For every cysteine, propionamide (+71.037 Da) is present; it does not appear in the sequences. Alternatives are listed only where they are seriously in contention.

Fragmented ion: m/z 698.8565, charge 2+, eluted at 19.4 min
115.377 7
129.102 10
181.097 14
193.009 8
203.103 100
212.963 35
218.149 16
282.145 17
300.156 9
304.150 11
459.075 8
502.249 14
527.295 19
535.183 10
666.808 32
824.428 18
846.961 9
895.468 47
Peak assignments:
203.103  y2+ +PS
304.150  y3+ +T
502.249  y5+ +PT
527.295  b6+
824.428  b9+ +PAE
895.468  b10+ +A
282.145  internal PTT-H2O
300.156  internal PTT
Putative peptide: KAGQAAPAEAPTTPS
Match confidence: 90%
Elemental formula: C59H97N17O22 | Precursor mass error: -0.7 ppm | Share of listed intensity explained: 61% | Bond coverage: 5 of 14 | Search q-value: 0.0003 | Observed mass: 1395.698 Da

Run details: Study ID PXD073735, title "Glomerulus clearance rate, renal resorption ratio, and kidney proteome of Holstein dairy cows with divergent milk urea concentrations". The analysed material came from Bos taurus. Conditions of this sample: strain: German Holstein; material: kidney cortex and medulla; medium: total mixed ration, 15% crude protein. Cleavage enzyme: trypsin. The data come from Q Exactive HF.